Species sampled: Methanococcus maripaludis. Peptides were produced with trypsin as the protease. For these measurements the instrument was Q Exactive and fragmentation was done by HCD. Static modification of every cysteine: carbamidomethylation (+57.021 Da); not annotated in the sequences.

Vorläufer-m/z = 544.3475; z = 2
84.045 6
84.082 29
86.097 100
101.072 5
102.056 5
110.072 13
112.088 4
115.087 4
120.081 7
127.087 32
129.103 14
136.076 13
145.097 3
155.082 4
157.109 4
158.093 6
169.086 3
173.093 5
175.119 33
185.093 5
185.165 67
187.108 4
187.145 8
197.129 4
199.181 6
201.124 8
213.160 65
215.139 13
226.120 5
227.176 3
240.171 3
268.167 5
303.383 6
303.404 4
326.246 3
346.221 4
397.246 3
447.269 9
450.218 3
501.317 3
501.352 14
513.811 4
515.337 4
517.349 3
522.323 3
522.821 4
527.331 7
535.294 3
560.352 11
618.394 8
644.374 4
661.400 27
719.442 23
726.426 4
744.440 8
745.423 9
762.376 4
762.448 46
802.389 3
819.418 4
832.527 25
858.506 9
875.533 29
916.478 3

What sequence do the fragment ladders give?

Precursor (2+) at m/z 544.3475: neutral mass 1086.680 Da.

y-ion series, C-terminus onward, starting at 19.018 (water plus a proton):
y1 175.119: +156.101 = R
y2 346.221: +171.102 = K(+43.01)
y3 447.269: +101.048 = T
y4 560.352: +113.083 = L/I
y5 661.400: +101.048 = T
y6 762.448: +101.048 = T
y7 875.533: +113.085 = L/I
From the final y ion to the whole peptide (MH+): 212.15 = perhaps L/I + V (order unknown)

b ions in order from the N-terminus, measured from a proton (1.007):
b2 213.160: +212.153 = perhaps L/I + V (order unknown)
b3 326.246: +113.086 = L/I

Partial sequence: <gap 212.153>LTTLTK(+43.01)R. Any L could be I.

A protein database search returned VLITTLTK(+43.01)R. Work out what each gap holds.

212.153 Da is VL, whose residues add up to 212.152.
Peptide mass: 1086.676 Da (calculated).

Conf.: 90%
Interpreted peaks:
imm(L/I) 86.097
imm(R-NH3) 112.088
y1-H2O 157.109
y1-NH3 158.093
y1 175.119
a2 185.165
internal IT-CO 187.145
internal IT-H2O 197.129
internal LI-CO 199.181
b2 213.160
internal IT 215.139
internal LI 227.176
b3 326.246
y2 346.221
y3 447.269
y4 560.352
y5-NH3 644.374
y5 661.400
y6-H2O 744.440
y6-NH3 745.423
y6 762.448
y7-NH3 858.506
y7 875.533